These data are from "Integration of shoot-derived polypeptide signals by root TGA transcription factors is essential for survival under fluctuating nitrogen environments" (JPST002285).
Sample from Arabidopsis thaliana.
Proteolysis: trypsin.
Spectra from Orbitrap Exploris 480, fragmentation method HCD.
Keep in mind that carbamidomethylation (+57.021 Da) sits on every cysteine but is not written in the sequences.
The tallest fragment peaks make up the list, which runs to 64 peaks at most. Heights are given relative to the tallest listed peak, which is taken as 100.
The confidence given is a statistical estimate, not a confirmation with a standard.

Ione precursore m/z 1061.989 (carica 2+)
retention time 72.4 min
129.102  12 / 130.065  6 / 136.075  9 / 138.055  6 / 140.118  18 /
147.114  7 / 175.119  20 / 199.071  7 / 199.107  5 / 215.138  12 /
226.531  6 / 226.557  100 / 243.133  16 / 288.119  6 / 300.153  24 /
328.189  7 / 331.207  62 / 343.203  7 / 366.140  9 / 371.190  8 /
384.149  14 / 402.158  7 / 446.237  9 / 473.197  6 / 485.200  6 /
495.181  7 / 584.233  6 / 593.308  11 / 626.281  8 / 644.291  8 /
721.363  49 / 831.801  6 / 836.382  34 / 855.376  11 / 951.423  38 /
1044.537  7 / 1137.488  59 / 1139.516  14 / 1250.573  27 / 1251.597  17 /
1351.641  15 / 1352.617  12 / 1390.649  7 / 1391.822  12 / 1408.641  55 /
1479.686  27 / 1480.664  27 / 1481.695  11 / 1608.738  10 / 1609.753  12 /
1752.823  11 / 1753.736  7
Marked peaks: 175.119 y1, 331.207 y3, 446.237 y4, 593.308 y5, 721.363 y7, 836.382 y8, 951.423 y9, 1137.488 y10, 1250.573 y11, 1351.641 y12, 1408.641 y13, 1479.686 y14, 1608.738 y15, 243.133 b2, 300.153 b3, 371.190 b4, 644.291 b7, 1390.649 y13-H2O, 626.281 b7-H2O, 855.376 b10-H2O, 215.138 a2, 288.119 internal-SEA, 1609.753 y15 iso1
Matches:
1) LEGAGSEAGTLWDDGAFDGVR [99%]
Elemental formula: C91H135N25O34; Share of listed intensity explained: 59%; Bond coverage: 16 of 20; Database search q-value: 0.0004; Measured neutral mass: 2121.963 Da; Order taken from the database: L1-E2, G5-S6, G15-A16, G19-V20